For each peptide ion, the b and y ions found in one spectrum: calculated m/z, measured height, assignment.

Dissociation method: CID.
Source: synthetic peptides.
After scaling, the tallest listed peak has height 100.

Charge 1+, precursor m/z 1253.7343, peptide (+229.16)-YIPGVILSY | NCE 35
393.234/29% (b1)
506.318/99% (b2)
603.370/3% (b3)
660.392/19% (b4)
748.424/79% (y7)
759.460/80% (b5)
861.508/23% (y8)
872.544/99% (b6)
985.628/100% (b7)
1072.660/85% (b8)

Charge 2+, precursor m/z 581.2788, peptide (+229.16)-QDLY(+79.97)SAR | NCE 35
175.119/20% (y1)
246.156/4% (y2)
288.613/4% (y4^2)
333.188/4% (y3)
345.155/6% (y5^2)
358.229/23% (b1)
402.668/6% (y6^2)
473.256/100% (b2)
576.218/33% (y4)
586.340/9% (b3)
689.302/72% (y5)
804.329/30% (y6)
829.369/13% (b4)
916.401/14% (b5)
987.439/31% (b6)

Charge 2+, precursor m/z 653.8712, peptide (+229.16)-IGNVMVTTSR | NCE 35
262.151/3% (y2)
343.254/31% (b1)
363.199/5% (y3)
400.276/24% (b2)
464.246/14% (y4)
514.319/37% (b3)
563.315/10% (y5)
613.387/45% (b4)
694.355/24% (y6)
744.428/59% (b5)
793.424/24% (y7)
843.496/66% (b6)
907.467/19% (y8)
944.544/28% (b7)
964.488/100% (y9)
1045.591/11% (b8)
1132.623/19% (b9)

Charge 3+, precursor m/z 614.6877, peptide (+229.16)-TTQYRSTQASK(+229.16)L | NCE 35
331.218/7% (b1)
432.266/7% (b2)
438.771/3% (y6^2)
440.248/22% (b5^2)
482.287/7% (y7^2)
483.764/17% (b6^2)
489.360/15% (y2)
534.288/7% (b7^2)
560.324/37% (b3)
576.392/100% (y3)
598.317/22% (b8^2)
633.836/8% (b9^2)
641.869/10% (y9^2)
647.429/40% (y4)
677.352/3% (b10^2)
705.899/7% (y10^2)
723.387/17% (b4)
756.423/42% (y11^2)
775.488/13% (y5)
876.535/10% (y6)
963.567/18% (y7)
1353.696/2% (b10)

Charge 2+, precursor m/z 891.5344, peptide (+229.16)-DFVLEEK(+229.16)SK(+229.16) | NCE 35
345.197/17% (b1)
376.276/4% (y1)
463.308/10% (y2)
475.308/3% (y4^2)
492.266/16% (b2)
539.829/6% (y5^2)
591.334/26% (b3)
596.371/10% (y6^2)
645.905/3% (y7^2)
660.384/2% (b7^2)
704.418/17% (b4)
719.440/100% (y8^2)
820.566/23% (y3)
833.461/21% (b5)
949.608/24% (y4)
962.503/12% (b6)
1078.651/23% (y5)
1191.735/34% (y6)
1290.803/13% (y7)
1319.761/7% (b7)
1406.793/5% (b8)
1437.872/18% (y8)

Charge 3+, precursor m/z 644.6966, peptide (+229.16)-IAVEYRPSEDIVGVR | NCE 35
274.187/1% (y2)
331.209/2% (y3)
343.254/15% (b1)
414.291/20% (b2)
430.277/4% (y4)
481.287/25% (b6^2)
486.261/11% (y9^2)
513.360/36% (b3)
543.361/60% (y5)
564.312/1% (y10^2)
573.329/2% (b8^2)
637.851/6% (b9^2)
658.388/9% (y6)
695.364/100% (b10^2)
710.365/1% (y12^2)
751.906/11% (b11^2)
759.899/3% (y13^2)
787.431/6% (y7)
795.418/21% (y14^2)
801.440/12% (b12^2)
805.466/6% (b5)
829.951/16% (b13^2)
874.463/4% (y8)
879.485/13% (b14^2)
961.567/2% (b6)
971.516/44% (y9)

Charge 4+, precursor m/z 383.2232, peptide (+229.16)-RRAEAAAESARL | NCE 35
288.203/7% (y2)
359.240/14% (y3)
362.207/100% (b8^3)
371.730/2% (b4^2)
391.218/23% (b9^3)
407.248/7% (b5^2)
442.767/43% (b6^2)
446.272/53% (y4)
466.930/3% (b11^3)
478.285/33% (b7^2)
542.372/17% (b2)
575.315/10% (y5)
586.323/2% (b9^2)
646.352/1% (y6)